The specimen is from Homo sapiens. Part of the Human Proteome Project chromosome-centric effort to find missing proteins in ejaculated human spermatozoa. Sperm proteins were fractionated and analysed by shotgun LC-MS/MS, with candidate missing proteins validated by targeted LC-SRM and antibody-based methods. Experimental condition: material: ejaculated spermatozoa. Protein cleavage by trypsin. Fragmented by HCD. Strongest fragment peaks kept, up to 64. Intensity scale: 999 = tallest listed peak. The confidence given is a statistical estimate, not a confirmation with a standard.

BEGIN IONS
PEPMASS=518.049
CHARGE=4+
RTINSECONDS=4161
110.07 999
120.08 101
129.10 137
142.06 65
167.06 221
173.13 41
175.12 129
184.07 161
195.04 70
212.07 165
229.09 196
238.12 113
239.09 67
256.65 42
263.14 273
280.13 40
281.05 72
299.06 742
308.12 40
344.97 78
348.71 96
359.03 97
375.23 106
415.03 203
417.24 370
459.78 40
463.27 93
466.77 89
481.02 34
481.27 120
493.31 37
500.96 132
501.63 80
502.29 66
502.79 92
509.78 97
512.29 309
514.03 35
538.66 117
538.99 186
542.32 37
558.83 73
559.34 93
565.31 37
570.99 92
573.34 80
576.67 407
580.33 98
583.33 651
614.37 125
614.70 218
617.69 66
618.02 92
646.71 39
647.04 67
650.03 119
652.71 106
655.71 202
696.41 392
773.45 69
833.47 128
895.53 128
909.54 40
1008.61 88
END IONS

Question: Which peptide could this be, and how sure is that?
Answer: NNLNLLRDLAVHIAHSLR - very high

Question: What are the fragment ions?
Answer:
- 110.07: immonium H
- 175.12: y1
- 212.07: b2-NH3
- 229.09: b2
- 256.65: y4++
- 348.71: y6++
- 375.23: y3
- 417.24: y7++
- 463.27: y12+++
- 466.77: y8++
- 500.96: y13+++
- 502.29: y9++
- 512.29: y4
- 538.66: y14+++
- 538.99: y14+++ M+1
- 558.83: y10++
- 559.34: y10++ M+1
- 565.31: y5-H2O
- 576.67: y15+++
- 583.33: y5
- 614.37: y16+++
- 696.41: y6
- 833.47: y7